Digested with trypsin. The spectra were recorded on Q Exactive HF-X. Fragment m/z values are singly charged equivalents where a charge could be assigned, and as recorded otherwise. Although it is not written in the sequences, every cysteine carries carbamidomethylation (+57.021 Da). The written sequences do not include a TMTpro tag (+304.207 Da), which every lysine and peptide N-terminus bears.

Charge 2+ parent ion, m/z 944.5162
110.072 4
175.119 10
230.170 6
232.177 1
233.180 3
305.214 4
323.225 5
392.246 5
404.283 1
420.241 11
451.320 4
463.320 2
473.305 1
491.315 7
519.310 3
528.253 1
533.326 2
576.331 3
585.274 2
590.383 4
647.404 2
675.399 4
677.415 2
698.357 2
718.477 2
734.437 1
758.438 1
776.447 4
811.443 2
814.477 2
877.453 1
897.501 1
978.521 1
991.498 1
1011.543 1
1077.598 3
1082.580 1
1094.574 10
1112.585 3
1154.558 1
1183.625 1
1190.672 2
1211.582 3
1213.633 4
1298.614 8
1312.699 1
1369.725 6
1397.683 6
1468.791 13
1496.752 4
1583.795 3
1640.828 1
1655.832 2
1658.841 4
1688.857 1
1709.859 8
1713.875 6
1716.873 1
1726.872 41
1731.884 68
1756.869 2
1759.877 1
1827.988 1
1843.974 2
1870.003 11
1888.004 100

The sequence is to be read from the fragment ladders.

In neutral form, the 2+ precursor at m/z 944.5162 has a mass of 1887.018 Da.

Series: y; read from: C-terminus; start: water plus a proton (19.018):
y1 175.119: +156.101 = R
y(n) 528.253: +353.134 = an unread stretch
y(n) 585.274: +57.021 = G
y(n) 698.357: +113.083 = L/I
y(n) 811.443: +113.086 = L/I
y(n) 1112.585: +301.142 = an unread stretch
y(n) 1213.633: +101.048 = T
y(n) 1312.699: +99.066 = V
y(n) 1369.725: +57.026 = G
y(n) 1468.791: +99.066 = V
The gap from the last y ion to the whole peptide (MH+) is 419.23, which corresponds to D with the terminal +304.21

For the b series, read from the N-terminus and start from a proton (1.007):
b1 420.241: +419.234 = D with the terminal +304.21
b2 519.310: +99.069 = V
b3 576.331: +57.021 = G
b4 675.399: +99.068 = V
b5 776.447: +101.048 = T
b(n) 978.521: +202.074 = perhaps A + M, or D + S (order unknown)
b(n) 1077.598: +99.077 = V
b(n) 1190.672: +113.074 = L/I

Combined: DVGVT<gap 202.074>VLLG<gap 353.134>R. These steps give only the mass of each gap. Leu and Ile weigh the same, so both are written L.

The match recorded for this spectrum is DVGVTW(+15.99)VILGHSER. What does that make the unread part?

W(+15.99) accounts for the 202.074 gap (calc. 202.074).
HSE accounts for the 353.134 gap (calc. 353.134).
Peptide mass: 1887.018 Da (calculated).

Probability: 0.90
Annotated peaks: 110.072 -> Imm-H | 175.119 -> y1+ | 305.214 -> tag ion | 392.246 -> a1+ | 420.241 -> b1+ | 491.315 -> a2+ | 519.310 -> b2+ | 528.253 -> y4+ | 576.331 -> b3+ | 585.274 -> y5+ | 647.404 -> a4+ | 675.399 -> b4+ | 698.357 -> y6+ | 758.438 -> b5-H2O+ | 776.447 -> b5+ | 811.443 -> y7+ | 978.521 -> b6+ | 1077.598 -> b7+ | 1094.574 -> y9-H2O+ | 1112.585 -> y9+ | 1190.672 -> b8+ | 1213.633 -> y10+ | 1312.699 -> y11+ | 1369.725 -> y12+ | 1468.791 -> y13+